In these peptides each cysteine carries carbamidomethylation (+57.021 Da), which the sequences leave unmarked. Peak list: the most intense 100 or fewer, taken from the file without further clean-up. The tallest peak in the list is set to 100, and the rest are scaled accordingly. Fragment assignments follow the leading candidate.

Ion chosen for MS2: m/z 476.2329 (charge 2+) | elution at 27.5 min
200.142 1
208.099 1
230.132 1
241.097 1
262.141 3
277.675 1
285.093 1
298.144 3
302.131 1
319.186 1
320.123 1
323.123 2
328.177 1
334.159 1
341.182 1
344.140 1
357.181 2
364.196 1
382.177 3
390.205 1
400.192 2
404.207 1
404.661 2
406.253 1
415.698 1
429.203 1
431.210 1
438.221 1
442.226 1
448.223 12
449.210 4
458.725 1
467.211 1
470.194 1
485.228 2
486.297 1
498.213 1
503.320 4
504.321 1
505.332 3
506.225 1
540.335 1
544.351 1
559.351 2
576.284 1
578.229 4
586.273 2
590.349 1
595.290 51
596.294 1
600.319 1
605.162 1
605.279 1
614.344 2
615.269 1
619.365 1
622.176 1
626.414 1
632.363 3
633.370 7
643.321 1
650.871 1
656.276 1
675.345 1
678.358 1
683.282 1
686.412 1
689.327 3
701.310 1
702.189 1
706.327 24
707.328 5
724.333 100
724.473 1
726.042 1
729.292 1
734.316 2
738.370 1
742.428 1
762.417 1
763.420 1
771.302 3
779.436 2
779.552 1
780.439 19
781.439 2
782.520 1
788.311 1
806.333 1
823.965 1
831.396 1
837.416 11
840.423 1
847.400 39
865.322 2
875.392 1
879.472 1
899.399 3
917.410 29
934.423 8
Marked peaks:
- 200.142: a2
- 262.141: y2
- 298.144: y4++
- 334.159: internal FW
- 357.181: b3
- 390.205: internal LEF
- 448.223: y3
- 576.284: internal LEFW
- 578.229: internal EFWD
- 595.290: y4
- 596.294: y4 M+1
- 706.327: y5-H2O
- 707.328: y5-H2O M+1
- 724.333: y5
- 837.416: y6
Top candidate: NLEFWDK [very strong]
Elemental formula: C45H62N10O13; Bond coverage: 5 of 6; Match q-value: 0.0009; Protein match: Crooked neck protein 1 (AM587_10009570, W2M6S9); Protein positions: 26-32; Species: Phytophthora nicotianae; Observed mass: 950.451 Da

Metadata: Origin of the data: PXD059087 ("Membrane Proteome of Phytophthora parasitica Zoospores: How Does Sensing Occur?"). The origin of the sample is Phytophthora nicotianae. Recorded for this sample: material: zoospore flagella membrane fraction; time: zoospore stage; medium: V8 liquid medium, then 2% water agar for 7 days, zoospores released in water; extract: membrane-enriched (Mem-PER), SDS-PAGE gel band in-gel tryptic digest. The proteins were cleaved with trypsin. Source instrument: timsTOF Pro.